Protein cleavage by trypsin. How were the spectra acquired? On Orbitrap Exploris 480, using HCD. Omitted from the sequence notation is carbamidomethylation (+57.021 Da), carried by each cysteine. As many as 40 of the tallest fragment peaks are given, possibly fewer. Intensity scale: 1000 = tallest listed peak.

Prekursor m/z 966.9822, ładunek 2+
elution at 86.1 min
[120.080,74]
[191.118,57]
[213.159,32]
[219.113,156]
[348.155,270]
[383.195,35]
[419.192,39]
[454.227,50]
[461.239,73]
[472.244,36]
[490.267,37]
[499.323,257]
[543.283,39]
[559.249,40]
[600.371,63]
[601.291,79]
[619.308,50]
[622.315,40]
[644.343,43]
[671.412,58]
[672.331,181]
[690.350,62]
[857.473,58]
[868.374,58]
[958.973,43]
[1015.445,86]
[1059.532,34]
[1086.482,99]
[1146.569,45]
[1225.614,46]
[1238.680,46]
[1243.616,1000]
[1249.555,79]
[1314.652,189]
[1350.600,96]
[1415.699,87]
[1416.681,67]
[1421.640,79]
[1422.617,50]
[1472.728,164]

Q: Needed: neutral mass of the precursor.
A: It comes to 1931.950 Da, via (m/z − 1.00728) × 2.

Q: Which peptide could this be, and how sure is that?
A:
#1 FAELGTAPSSDADATPAALK [0.99]

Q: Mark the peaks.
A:
120.080  imm F
191.118  a2
219.113  b2
348.155  b3
461.239  b4
499.323  y5
600.371  y6
619.308  b6
622.315  y13²⁺
671.412  y7
672.331  b7-H2O
690.350  b7
857.473  y9
1059.532  y11
1146.569  y12
1225.614  y13-H2O
1243.616  y13
1314.652  y14
1415.699  y15
1472.728  y16

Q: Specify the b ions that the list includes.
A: b2, b3, b4, b6 and b7.